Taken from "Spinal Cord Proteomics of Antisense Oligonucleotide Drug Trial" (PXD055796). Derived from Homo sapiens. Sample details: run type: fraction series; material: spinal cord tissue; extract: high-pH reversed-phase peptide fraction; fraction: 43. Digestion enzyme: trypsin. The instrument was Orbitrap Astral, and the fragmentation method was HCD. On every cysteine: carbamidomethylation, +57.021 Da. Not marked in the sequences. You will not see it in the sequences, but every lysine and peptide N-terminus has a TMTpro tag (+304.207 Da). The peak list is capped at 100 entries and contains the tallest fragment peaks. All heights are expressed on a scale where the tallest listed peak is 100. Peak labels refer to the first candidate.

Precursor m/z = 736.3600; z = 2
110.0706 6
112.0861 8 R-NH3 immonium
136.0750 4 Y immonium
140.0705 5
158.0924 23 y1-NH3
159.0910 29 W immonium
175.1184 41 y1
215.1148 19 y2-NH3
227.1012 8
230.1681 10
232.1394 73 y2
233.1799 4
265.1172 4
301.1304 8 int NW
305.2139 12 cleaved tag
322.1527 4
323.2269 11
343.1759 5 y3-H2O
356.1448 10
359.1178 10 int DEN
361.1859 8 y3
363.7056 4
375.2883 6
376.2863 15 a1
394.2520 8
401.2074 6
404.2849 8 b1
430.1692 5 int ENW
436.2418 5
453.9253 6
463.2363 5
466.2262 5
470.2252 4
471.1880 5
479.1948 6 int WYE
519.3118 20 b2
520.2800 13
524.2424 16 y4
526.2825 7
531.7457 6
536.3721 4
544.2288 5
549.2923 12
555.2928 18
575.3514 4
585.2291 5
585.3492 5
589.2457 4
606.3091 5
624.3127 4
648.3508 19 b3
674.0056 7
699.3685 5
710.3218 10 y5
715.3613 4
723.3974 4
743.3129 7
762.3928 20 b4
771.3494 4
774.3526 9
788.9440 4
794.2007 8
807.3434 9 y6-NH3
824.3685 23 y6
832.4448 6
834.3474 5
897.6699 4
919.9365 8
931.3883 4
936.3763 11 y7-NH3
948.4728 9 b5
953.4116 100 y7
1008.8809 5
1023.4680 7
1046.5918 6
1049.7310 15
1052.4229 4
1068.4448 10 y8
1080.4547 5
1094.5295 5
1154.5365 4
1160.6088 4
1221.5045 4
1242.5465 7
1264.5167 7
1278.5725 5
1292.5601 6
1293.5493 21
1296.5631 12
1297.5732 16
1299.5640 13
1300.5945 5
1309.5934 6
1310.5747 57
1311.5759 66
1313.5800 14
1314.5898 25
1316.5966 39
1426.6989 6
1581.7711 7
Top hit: VDENWYEGR
Conf.: very high, 99%
Runners-up: nothing close
Modified residues: only the fixed ones
Share of listed intensity explained: 44%
Protein: Sorbin and SH3 domain-containing protein 1 (SORBS1, Q9BX66)
Protein positions: 900-908
Residues whose order the peaks leave open: none